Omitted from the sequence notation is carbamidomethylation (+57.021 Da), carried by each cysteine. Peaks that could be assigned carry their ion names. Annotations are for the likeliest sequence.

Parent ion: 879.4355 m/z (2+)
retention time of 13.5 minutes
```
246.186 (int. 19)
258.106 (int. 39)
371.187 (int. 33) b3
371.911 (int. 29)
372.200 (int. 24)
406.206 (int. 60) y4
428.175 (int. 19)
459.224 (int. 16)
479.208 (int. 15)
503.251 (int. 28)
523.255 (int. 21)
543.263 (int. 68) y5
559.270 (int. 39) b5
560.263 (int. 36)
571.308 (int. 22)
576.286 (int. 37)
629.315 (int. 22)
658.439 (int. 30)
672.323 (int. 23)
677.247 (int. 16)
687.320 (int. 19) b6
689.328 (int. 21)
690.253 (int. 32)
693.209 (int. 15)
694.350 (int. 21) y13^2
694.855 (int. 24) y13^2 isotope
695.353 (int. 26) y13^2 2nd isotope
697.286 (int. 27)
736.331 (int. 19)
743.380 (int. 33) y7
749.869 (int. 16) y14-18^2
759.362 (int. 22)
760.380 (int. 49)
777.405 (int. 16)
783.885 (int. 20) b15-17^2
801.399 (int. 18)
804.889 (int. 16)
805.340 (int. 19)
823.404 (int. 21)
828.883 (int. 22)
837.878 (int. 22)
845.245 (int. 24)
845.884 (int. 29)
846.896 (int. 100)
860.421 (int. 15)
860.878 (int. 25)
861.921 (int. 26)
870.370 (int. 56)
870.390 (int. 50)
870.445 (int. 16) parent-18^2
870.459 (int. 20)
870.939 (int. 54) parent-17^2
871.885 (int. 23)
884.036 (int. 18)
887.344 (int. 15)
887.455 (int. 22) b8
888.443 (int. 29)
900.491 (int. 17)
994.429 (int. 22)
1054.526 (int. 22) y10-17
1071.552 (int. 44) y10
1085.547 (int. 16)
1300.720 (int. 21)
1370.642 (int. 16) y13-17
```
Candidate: LQESTQTVQSLHGSSR
P(correct): 90%
Modifications: none | Explained intensity: 30% | Taxon: Homo sapiens | Order not shown by the fragments: L1-E3, S4-T5, T7-V8, S10-L11, G13-R16

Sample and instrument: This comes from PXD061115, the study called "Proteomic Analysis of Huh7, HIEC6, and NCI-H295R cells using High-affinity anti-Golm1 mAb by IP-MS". In terms of species, the sample is from Homo sapiens. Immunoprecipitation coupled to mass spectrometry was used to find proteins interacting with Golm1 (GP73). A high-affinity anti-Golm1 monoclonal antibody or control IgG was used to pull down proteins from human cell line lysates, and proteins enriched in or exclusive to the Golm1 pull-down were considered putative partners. Sample details: strain: NCI-H295R; treatment: control IgG pull-down; extract: immunoprecipitation. Proteins were cut into peptides with trypsin. The mass spectrometer was Bruker Daltonics timsTOF series.